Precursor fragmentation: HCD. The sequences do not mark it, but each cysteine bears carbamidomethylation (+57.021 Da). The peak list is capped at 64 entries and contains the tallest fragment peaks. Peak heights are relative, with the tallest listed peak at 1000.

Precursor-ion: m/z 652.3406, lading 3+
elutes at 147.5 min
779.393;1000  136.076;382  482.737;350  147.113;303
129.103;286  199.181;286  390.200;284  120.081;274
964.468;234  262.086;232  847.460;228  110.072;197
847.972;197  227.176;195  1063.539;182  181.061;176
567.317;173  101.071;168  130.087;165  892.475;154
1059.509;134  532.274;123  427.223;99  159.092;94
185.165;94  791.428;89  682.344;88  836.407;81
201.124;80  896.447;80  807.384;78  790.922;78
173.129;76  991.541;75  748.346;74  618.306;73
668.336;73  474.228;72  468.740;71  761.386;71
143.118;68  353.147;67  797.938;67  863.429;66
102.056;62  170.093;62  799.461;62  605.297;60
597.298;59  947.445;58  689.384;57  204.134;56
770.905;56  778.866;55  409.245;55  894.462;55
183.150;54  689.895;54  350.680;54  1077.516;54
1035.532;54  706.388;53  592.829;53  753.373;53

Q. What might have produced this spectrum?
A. NM[Oxidation]LSRFAQVLPDGTYVK
Confidence: 99%

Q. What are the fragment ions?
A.
* 147.113 = y1
* 409.245 = y3
* 567.317 = y5
* 682.344 = y6
* 779.393 = y7
* 390.200 = y7^2
* 892.475 = y8
* 991.541 = y9
* 790.922 = y14^2
* 847.460 = y15^2
* 262.086 = b2
* 618.306 = b5
* 836.407 = b7
* 964.468 = b8
* 482.737 = b8^2
* 1063.539 = b9
* 532.274 = b9^2
* 129.103 = y1-18
* 130.087 = y1-17
* 761.386 = y7-18
* 748.346 = b6-17
* 947.445 = b8-17
* 474.228 = b8-17^2
* 896.447 = b16-17^2
* 173.129 = internal LS-28
* 201.124 = internal LS
* 101.071 = Imm-Q
* 120.081 = Imm-F
* 136.076 = Imm-Y
* 791.428 = y14^2+i

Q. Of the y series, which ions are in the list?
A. y1, y3, y5, y6, y7, y8, y9, y14 and y15.

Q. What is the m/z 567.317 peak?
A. You are looking at y5 at m/z 567.317, which corresponds to the last 5 residues (GTYVK), charge 1+.

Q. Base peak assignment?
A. The peak at m/z 779.393 comes from y7, that is, the last 7 residues (PDGTYVK), charge 1+.